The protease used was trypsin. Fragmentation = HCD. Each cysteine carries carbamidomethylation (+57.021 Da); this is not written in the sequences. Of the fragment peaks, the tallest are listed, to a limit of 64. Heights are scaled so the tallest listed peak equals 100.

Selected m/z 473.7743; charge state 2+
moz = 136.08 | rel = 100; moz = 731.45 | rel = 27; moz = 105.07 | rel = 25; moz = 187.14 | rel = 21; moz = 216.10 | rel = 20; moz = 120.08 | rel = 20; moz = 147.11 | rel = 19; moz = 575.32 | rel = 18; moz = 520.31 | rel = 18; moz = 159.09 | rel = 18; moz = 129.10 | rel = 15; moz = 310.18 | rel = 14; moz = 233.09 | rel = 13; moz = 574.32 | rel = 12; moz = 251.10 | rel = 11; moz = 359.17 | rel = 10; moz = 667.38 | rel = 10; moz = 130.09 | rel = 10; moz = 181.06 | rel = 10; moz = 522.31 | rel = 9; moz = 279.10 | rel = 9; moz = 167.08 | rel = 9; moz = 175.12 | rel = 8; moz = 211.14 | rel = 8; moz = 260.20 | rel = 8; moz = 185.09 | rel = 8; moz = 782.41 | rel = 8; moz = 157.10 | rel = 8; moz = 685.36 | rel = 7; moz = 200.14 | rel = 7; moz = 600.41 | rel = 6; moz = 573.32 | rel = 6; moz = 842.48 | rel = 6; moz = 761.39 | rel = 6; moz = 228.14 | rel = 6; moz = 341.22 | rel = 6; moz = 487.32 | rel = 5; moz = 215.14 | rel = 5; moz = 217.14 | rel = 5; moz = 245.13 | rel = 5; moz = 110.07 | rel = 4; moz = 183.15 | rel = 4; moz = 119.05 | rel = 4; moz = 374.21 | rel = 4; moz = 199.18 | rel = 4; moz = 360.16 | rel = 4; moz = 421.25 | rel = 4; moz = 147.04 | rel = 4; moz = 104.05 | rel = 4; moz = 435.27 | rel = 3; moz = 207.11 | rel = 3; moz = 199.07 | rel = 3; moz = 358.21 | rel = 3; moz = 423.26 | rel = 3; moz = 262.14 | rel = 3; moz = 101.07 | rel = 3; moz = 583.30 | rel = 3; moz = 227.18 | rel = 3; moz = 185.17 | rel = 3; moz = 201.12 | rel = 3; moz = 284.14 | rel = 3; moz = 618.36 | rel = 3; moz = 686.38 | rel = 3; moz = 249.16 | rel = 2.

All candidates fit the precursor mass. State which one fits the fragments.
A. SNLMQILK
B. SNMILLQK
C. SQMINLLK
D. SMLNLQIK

C, peptide SQMINLLK. Matched b and y ions by option: 2 for A, 1 for B, 6 for C and 2 for D.

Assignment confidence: very high
Assignments:
immonium Q: 101.07
immonium M: 104.05
y1-H2O: 129.10
y1-NH3: 130.09
y1: 147.11
b2-NH3: 199.07
b2: 216.10
y2: 260.20
y4: 487.32
y5: 600.41
y6: 731.45
y7-NH3: 842.48
Probable second peptide in the scan: YDFPLYK, 2+, precursor 473.24. Ions: b2 279.10, y2 310.18, y3 423.26, y4 520.31, y5 667.38, y6 782.41